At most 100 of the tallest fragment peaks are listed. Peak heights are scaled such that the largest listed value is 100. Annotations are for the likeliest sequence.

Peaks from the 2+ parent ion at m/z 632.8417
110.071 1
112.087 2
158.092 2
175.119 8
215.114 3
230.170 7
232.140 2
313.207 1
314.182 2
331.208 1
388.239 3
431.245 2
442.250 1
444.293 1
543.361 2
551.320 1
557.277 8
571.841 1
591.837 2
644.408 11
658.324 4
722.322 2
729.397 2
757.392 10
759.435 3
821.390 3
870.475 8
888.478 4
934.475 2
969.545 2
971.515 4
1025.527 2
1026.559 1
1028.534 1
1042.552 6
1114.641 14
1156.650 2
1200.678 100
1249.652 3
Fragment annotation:
  175.119 y1 +R
  232.140 y2 +G
  331.208 y3 +V
  444.293 y4 +I
  543.361 y5 +V
  644.408 y6 +T
  759.435 y7 +D
  888.478 y8 +E
  722.322 b4
  821.390 b5 +V
  934.475 b6 +I
  158.092 y1-NH3
  215.114 y2-NH3
  314.182 y3-NH3
  870.475 y8-H2O
  442.250 b2-CH4SO
  557.277 b3-CH4SO
  658.324 b4-CH4SO
  757.392 b5-CH4SO
  969.545 b7-CH4SO
  1026.559 b8-CH4SO
  112.087 R-NH3 immonium
  230.170 intact tag
Sequence: [+229.1629]-M[+15.9949]EDTVIVGR, confident, 99%
Mods: a TMT 6/10/11-plex tag on the N-terminus and oxidation on M1
Molecular formula: C50[13C]4H94N13[15N]O18S
Share of listed intensity explained: 39%
Bond coverage: 8 of 8
Protein: Putative TrmH family tRNA/rRNA methyltransferase (SAV0531, Q99W72)
Protein positions: 1-9
Observed mass: 1263.669 Da
Order not shown by the fragments: none

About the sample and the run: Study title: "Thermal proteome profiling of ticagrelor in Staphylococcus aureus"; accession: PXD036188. The sample comes from Staphylococcus aureus. Cleavage enzyme: trypsin. The instrument used was Q Exactive.